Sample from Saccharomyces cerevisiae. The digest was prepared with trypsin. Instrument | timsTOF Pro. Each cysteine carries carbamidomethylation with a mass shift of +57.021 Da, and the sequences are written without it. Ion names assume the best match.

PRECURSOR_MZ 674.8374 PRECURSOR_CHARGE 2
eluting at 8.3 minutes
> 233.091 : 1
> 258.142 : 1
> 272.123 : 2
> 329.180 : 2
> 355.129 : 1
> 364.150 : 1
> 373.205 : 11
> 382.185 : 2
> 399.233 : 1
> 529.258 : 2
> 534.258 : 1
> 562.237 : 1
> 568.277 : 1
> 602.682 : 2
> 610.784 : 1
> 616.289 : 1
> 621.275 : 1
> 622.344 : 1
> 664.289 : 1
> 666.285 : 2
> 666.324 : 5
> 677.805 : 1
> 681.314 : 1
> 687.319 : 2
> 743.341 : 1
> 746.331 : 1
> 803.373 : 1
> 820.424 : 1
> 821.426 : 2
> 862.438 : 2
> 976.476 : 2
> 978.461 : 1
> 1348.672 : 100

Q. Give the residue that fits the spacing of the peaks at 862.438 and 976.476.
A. The gap equals 114.038 and corresponds to asparagine (N), which has a residue mass of 114.043.

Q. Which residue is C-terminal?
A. Lysine (K)

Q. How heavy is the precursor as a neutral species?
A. Computed: 1347.660 Da. Method: (m/z − 1.00728) × 2.

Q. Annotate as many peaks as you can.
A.
373.205: y3
820.424: y7
610.784: y11++
329.180: b3
529.258: b5
382.185: b7++
862.438: b8
976.476: b9
258.142: y2-H2O
746.331: b7-NH3
666.324: precursor-NH3++
1348.672: precursor

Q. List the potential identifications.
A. {"KAEAEAYVNPEK": "99%"}

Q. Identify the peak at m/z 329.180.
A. The m/z 329.180 peak is b3, meaning the first 3 residues (KAE), charge 1+.

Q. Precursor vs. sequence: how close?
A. The mass error is -5.0 ppm, as the calculated m/z is 674.8408.

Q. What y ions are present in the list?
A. y3, y7 and y11.